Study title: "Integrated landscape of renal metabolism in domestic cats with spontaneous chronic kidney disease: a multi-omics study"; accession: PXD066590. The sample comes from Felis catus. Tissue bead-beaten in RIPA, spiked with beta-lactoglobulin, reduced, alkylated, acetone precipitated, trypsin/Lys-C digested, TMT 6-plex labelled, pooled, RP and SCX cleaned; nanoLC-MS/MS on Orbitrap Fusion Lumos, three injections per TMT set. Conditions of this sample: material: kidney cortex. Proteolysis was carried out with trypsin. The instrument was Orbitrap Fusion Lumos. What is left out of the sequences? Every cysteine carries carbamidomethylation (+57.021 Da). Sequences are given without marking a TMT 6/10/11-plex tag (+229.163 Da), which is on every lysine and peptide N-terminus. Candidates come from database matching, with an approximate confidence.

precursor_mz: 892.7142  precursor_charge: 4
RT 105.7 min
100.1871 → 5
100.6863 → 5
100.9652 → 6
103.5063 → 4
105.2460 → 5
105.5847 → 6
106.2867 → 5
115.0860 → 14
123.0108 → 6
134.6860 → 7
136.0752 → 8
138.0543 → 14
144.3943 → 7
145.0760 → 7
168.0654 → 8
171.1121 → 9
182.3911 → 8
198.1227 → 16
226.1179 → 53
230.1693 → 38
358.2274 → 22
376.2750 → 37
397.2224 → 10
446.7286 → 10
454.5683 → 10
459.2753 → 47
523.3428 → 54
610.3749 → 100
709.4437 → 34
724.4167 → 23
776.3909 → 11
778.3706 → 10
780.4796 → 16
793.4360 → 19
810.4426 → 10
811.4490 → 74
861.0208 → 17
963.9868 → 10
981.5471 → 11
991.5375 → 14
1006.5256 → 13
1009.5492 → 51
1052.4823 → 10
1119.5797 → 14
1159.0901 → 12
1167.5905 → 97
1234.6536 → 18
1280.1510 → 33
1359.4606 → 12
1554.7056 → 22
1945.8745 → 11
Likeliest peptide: QTPPASPTPQPAEERPPSSPVYEDAVSFK - 0.90
Modifications: only the fixed ones
Calculated mass: 3566.8299 Da
Intensity explained: 72%
Cleavages seen: 11 of 28
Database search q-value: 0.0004
Source protein: SH3 domain-containing protein (CTTN, A0ABI8AHJ4)
Residues: 511-539
Measured neutral mass: 3566.828 Da
Residues whose order the peaks leave open: P3-A5, P7-T8, P9-Q10, P11-D24
Matched peaks: 136.0752 (Y immonium); 171.1121 (internal-AV); 198.1227 (internal-PQ-CO); 226.1179 (internal-PQ); 230.1693 (intact tag); 358.2274 (b1); 376.2750 (y1); 459.2753 (b2); 523.3428 (y2); 610.3749 (y3); 709.4437 (y4); 724.4167 (b5); 780.4796 (y5); 793.4360 (b6-H2O); 811.4490 (b6); 991.5375 (b8-H2O); 1009.5492 (b8); 1167.5905 (y19^2+); 1234.6536 (b10); 1280.1510 (y21^2+)